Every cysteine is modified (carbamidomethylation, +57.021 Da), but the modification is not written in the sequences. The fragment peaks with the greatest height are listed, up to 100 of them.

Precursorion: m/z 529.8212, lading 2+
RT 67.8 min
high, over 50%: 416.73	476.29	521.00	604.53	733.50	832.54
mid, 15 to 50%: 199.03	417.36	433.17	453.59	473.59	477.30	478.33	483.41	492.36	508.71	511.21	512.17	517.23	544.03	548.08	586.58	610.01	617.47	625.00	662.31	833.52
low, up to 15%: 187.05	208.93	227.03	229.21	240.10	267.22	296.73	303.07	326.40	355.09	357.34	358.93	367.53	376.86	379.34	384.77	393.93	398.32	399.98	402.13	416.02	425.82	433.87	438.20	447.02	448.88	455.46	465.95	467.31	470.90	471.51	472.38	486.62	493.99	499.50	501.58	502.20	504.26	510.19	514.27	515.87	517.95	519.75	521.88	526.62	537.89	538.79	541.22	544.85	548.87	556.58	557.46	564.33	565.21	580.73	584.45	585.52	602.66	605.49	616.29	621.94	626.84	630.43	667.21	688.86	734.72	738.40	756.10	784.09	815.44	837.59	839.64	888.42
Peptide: IIVEKPFGR [moderate]
Measured neutral mass: 1057.628 Da
Fragment assignments: y4 476.29, y5 604.53, y7^2 416.73, y7 832.54, p-18^2 521.00, y6 733.50, y7 iso1 833.52, y4 iso1 477.30, y8^2 473.59, y6^2 367.53, b4 455.46, y5 iso1 605.49, y3 379.34, b3 326.40

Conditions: The sample was taken from Homo sapiens. Recorded for this sample: strain: HEK293T; material: Flag-immunopurified G6PD from cells; genotype: G6PD site-specific acetyl-lysine K408; extract: in-gel trypsin digest of G6PD band. The protease here was trypsin. The peptide ions were fragmented by CID; the mass spectrometer was LTQ Orbitrap. MS2 resolution: low (0.5 m/z tolerance).